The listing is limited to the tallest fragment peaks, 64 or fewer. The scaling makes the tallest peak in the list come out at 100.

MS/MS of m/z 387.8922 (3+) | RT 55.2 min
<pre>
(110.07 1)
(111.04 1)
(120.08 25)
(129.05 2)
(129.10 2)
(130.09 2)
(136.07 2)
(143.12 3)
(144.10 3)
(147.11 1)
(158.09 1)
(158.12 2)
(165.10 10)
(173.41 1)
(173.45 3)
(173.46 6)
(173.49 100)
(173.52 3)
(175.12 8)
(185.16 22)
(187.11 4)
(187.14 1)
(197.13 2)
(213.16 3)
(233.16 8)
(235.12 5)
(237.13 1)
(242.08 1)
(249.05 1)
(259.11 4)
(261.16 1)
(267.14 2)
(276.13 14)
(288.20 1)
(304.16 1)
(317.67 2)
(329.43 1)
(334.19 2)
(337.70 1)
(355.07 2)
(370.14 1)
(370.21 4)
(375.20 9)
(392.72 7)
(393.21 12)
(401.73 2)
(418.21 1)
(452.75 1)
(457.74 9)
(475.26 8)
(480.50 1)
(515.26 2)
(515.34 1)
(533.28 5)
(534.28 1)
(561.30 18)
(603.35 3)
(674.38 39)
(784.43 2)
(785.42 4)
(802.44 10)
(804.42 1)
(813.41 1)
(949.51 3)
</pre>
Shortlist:
#1 VIFQLK[Carboxymethyl]AER (moderate, 75%)
Neutral mass: 1160.655 Da
Fragment ions: 120.08 (immonium F); 158.09 (y1-NH3); 175.12 (y1); 185.16 (a2); 213.16 (b2); 233.16 (internal IF-CO); 261.16 (internal IF); 276.13 (internal FQ); 304.16 (y2); 337.70 (y5++); 375.20 (y3); 392.72 (y6-H2O++); 393.21 (y6-NH3++); 401.73 (y6++); 475.26 (y7++); 561.30 (y4); 674.38 (y5); 784.43 (y6-H2O); 785.42 (y6-NH3); 802.44 (y6); 949.51 (y7)

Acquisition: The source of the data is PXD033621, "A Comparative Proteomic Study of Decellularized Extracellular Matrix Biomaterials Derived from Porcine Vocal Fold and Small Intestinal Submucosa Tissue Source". Origin (species): Sus scrofa. Sample conditions: material: vocal fold; treatment: native (not decellularized). Digest: trypsin. Tandem mass spectra were obtained on Orbitrap Fusion.